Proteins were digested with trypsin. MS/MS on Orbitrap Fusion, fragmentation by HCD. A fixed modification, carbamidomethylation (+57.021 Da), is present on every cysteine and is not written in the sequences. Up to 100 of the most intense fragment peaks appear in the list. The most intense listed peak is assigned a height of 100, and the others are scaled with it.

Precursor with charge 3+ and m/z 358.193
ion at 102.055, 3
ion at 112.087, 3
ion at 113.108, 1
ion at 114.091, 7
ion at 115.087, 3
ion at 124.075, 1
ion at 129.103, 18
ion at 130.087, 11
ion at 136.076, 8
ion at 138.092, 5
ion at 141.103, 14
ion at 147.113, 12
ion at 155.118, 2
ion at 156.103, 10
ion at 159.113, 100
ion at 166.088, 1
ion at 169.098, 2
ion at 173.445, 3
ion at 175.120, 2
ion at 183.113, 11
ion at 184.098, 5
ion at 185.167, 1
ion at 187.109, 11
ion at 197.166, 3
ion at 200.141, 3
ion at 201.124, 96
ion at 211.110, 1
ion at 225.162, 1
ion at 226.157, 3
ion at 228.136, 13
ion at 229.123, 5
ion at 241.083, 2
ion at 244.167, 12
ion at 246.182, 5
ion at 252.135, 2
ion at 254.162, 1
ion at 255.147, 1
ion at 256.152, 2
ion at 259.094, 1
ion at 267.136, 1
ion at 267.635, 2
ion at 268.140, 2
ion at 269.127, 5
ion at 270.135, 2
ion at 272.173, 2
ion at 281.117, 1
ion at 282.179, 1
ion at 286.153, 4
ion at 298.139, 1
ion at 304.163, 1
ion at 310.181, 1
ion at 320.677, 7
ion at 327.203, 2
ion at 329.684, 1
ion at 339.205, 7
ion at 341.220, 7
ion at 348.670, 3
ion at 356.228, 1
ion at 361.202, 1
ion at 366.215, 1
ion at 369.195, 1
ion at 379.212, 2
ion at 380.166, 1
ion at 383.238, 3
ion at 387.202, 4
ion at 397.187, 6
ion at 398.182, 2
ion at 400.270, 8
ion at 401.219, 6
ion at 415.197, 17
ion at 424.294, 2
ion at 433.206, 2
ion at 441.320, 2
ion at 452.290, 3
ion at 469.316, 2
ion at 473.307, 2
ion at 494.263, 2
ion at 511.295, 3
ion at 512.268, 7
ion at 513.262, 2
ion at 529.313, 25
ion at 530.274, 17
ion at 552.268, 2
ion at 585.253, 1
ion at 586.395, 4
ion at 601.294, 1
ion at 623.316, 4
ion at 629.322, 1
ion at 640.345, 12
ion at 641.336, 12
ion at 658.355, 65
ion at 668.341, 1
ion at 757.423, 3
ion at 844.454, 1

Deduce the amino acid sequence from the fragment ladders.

Taking the precursor at m/z 358.193 with its charge of 3+, we get a neutral mass of 1071.557 Da.

y ladder (C-terminus first), start = water + proton (19.018):
y1 147.113: +128.095 = K
y2 244.167: +97.054 = P
y3 400.270: +156.103 = R
y4 529.313: +129.043 = E
y5 658.355: +129.042 = E
y6 757.423: +99.068 = V
y7 844.454: +87.031 = S
MH+ - last y ion: 228.11 = possibly D + L/I, or E + V, or M + P

The steps fix [228.11]SVEERPK, where a mass stands for residues that they leave open.

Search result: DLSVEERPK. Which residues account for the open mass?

DL accounts for the 228.11 gap (calc. 228.111).
Calculated mass 1071.556 Da; observed 1071.557 Da.

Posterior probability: 99%
Peak annotations: y1 147.113 | y2 244.167 | y3 400.270 | y4 529.313 | y5 658.355 | y5(2+) 329.684 | y6 757.423 | y6(2+) 379.212 | y7 844.454 | b2 229.123 | y1-H2O 129.103 | y1-NH3 130.087 | y2-H2O 226.157 | y3-NH3 383.238 | y4-H2O 511.295 | y4-H2O(2+) 256.152 | y5-H2O 640.345 | y5-NH3 641.336 | y5-H2O(2+) 320.677 | b2-H2O 211.110 | b3-H2O 298.139 | a2 201.124 | int SV-CO 159.113 | int SV-H2O 169.098 | int SV 187.109 | int EE-H2O 241.083 | int RP 254.162 | int EE 259.094 | int ER-H2O 268.140 | int ER 286.153 | int EER-H2O 397.187 | int EER 415.197 | immonium E 102.055 | immonium R-NH3 112.087